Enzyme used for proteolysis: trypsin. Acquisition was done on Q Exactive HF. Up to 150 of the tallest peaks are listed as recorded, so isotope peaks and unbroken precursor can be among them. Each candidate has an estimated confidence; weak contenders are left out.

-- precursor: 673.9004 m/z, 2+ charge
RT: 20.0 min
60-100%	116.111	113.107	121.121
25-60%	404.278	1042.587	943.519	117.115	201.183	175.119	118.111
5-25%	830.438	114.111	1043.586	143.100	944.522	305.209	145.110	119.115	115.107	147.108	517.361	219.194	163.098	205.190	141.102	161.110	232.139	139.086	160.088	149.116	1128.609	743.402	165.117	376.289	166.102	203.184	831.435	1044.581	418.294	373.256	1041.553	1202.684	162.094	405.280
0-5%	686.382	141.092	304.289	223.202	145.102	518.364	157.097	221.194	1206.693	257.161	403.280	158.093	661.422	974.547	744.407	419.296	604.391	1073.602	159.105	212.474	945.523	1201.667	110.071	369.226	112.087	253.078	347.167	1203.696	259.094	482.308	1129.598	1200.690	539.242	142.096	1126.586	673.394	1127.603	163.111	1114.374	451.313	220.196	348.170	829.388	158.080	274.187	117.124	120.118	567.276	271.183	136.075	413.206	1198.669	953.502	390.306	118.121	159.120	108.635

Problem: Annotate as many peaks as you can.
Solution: 116.111: reporter; 113.107: reporter; 121.121: reporter; 404.278: b1; 943.519: y9; 117.115: reporter; 175.119: y1; 118.111: reporter; 830.438: y8; 114.111: reporter; 944.522: y9 M+1; 305.209: cleaved tag; 119.115: reporter; 115.107: reporter; 517.361: b2; 743.402: y7; 376.289: a1; 831.435: y8 M+1; 373.256: y3; 405.280: b1 M+1; 686.382: y6; 518.364: b2 M+1; 257.161: y2-NH3; 158.093: y1-NH3; 661.422: b4; 974.547: b7; 744.407: y7 M+1; 604.391: b3; 1073.602: b8; 945.523: y9 M+2; 112.087: Imm-R-NH3; 274.187: y2; 120.118: reporter; 413.206: internal-PSEV; 118.121: reporter

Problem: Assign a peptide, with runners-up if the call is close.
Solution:
1. [iTRAQ8plex]-VISGPSEVVR (prob. 0.99)